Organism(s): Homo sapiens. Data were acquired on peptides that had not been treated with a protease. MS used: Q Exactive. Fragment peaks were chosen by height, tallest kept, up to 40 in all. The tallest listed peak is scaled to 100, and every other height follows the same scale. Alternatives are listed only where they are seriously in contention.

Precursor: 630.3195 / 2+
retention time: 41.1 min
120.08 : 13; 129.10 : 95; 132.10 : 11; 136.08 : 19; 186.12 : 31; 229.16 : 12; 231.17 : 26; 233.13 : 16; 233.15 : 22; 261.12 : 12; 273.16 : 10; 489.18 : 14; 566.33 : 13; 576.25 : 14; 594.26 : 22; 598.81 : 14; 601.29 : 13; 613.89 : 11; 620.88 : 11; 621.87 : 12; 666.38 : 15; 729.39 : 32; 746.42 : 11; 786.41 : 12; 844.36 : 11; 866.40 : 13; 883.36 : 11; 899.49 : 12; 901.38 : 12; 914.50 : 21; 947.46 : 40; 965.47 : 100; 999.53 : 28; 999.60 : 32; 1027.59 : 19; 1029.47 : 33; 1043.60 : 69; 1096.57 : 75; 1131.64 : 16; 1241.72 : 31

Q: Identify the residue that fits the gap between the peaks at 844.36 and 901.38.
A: For a gap of 57.02, the match is glycine (G), with residue mass 57.02.

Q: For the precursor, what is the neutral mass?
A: 1258.624 Da; that is (m/z − 1.00728) times 2.

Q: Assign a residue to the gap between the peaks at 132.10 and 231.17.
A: The step is 99.07; valine (V) has residue mass 99.07 and matches it.

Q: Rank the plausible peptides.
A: YPM[Oxidation]SVYSGKVL
Confidence: confident
Other candidates: nothing close

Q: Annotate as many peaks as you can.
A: b9-CH4SO = 965.47, y10 = 1096.57, b9 = 1029.47, y2 = 231.17, b5 = 594.26, Y immonium = 136.08, a2 = 233.13, y6 = 666.38, b5-H2O = 576.25, b8 = 901.38, b2 = 261.12, y1 = 132.10, b7 = 844.36, int SGK = 273.16

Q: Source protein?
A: Zinc transporter 6 (SLC30A6, Q6NXT4), residues 244 to 254.

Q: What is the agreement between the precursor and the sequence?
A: The theoretical value, m/z 630.3207, yields a relative error of -1.8 ppm.

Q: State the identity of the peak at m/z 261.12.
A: The ion at m/z 261.12 is b2, corresponding to the first 2 residues (YP), charge 1+.